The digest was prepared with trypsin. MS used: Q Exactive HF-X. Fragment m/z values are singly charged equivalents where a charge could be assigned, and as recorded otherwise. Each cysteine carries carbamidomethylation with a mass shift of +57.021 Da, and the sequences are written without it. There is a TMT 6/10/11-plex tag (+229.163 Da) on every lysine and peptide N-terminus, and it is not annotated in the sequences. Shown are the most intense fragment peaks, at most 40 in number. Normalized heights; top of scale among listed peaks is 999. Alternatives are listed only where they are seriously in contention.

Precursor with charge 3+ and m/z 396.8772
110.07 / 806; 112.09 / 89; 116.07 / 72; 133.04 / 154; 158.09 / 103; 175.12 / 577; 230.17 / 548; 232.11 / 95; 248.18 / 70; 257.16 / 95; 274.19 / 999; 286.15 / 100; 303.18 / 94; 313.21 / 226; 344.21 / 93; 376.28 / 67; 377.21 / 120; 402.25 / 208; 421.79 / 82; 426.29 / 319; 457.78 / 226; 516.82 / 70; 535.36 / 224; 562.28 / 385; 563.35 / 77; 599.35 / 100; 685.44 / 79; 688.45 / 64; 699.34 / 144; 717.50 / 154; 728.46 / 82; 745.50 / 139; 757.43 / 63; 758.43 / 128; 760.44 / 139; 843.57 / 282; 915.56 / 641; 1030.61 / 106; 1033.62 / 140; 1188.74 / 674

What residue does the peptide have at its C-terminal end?
It is arginine (R).

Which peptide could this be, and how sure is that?
M[+15.9949]LHCVQR, high, 99%

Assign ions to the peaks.
110.07 → imm(H)
112.09 → imm(R-NH3)
133.04 → imm(C(cam))
158.09 → y1-NH3
175.12 → y1
230.17 → cleaved tag
286.15 → y2-NH3
303.18 → y2
377.21 → b1
402.25 → y3
426.29 → b2-CH4SO
562.28 → y4
563.35 → b3-CH4SO
599.35 → a3
699.34 → y5

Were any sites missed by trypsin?
It has none.

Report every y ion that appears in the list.
y1, y2, y3, y4 and y5.